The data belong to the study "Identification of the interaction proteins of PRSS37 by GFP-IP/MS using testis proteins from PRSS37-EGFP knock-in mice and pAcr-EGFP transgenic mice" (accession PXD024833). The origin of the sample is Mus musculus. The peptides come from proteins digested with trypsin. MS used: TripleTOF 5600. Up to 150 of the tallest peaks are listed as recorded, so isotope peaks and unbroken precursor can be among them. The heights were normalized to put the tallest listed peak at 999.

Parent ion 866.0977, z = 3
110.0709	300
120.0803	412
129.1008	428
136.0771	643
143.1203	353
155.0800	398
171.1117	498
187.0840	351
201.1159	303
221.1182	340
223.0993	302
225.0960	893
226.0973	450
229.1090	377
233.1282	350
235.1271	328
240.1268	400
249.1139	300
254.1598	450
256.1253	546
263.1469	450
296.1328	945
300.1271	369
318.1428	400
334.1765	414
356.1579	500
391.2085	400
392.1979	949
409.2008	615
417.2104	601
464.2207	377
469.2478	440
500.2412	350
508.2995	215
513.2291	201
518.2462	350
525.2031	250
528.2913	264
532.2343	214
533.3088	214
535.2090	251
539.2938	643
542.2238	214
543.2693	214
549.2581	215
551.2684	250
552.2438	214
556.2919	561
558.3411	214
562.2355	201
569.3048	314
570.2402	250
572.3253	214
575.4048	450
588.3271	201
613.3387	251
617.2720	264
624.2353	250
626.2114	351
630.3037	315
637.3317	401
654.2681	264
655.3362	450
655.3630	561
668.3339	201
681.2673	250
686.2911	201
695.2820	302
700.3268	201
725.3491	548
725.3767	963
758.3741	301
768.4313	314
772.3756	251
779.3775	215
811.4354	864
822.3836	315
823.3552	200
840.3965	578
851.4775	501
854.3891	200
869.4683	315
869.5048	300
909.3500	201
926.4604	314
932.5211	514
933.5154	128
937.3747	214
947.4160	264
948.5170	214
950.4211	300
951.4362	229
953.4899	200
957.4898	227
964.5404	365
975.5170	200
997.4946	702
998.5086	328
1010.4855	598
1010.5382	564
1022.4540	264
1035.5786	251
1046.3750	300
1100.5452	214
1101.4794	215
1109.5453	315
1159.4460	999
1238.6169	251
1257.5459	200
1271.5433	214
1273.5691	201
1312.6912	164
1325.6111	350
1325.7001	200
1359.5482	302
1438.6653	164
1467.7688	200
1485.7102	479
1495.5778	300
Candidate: SHAIFVITIEC[Carbamidomethyl]SEVGLDGENHIR
Match probability: 0.90
Molecular formula: C112H178N32O37S; Precursor error: -1.5 ppm; Share of listed intensity explained: 20%; Cleavages seen: 11 of 22; Source protein: Kinesin-like protein KIF3B (Kif3b, Q61771); Residues: 215-237; Neutral mass: 2595.271 Da
Fragment assignments:
725.3767  y6
840.3965  y7 +D
953.4899  y8 +L
1010.4855  y9 +G
1238.6169  y11 +EV
225.0960  b2 +SH
296.1328  b3 +A
556.2919  b5 +IF
655.3630  b6 +V
768.4313  b7 +I
869.5048  b8 +T
822.3836  y7-H2O
823.3552  y7-NH3
391.2085  b4-H2O
851.4775  b8-H2O
528.2913  a5
110.0709  imm(H)
120.0803  imm(F)